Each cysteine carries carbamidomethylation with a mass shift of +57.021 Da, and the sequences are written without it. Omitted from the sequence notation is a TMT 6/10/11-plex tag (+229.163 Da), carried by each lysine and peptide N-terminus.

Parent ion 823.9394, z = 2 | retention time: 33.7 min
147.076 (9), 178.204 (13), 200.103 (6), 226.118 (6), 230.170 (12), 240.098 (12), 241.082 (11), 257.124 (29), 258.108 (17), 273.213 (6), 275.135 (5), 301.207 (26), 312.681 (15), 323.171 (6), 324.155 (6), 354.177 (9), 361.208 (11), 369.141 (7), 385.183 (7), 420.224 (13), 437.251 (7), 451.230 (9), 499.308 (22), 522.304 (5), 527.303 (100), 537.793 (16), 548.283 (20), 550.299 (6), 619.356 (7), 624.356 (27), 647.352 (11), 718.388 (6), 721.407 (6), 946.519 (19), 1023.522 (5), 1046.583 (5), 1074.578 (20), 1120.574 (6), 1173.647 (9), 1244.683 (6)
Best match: APEPPPQQVAQQQ
Posterior probability: 0.99
Modified residues: only the fixed ones
Elemental formula: C69[13C]4H116N19[15N]O23
Explained intensity: 80%
Protein match: Chromodomain-helicase-DNA-binding protein 4 (Chd4, Q6PDQ2)
Taxon: Mus musculus
Fragment matches: y1 = 147.076, internal-AQ = 200.103, internal-PQ = 226.118, intact tag = 230.170, y2-H2O = 257.124, y2-NH3 = 258.108, a1 = 273.213, y2 = 275.135, b1 = 301.207, internal-PPQ = 323.171, internal-PEP = 324.155, internal-PQQ = 354.177, y3-H2O = 385.183, internal-PPPQ = 420.224, internal-PPQQ = 451.230, a3 = 499.308, b3 = 527.303, internal-PPPQQ = 548.283, internal-PPQQV = 550.299, b4 = 624.356, internal-PPPQQV = 647.352, b5 = 721.407, b7 = 946.519, y9 = 1023.522, a8 = 1046.583, b8 = 1074.578, y10 = 1120.574, b9 = 1173.647, b10 = 1244.683

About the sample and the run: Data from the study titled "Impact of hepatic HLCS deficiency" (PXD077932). Sample origin: Mus musculus. Sample details: run type: fraction series; material: liver; genotype: Hlcs floxed; time: 24 h fasted; tmt mix: eGFP-injected control and iCre-injected Hlcs liver knockout; fraction: 7. Proteins were proteolysed with trypsin. The fragmentation method was HCD, and the measurements were made on Orbitrap Fusion Lumos.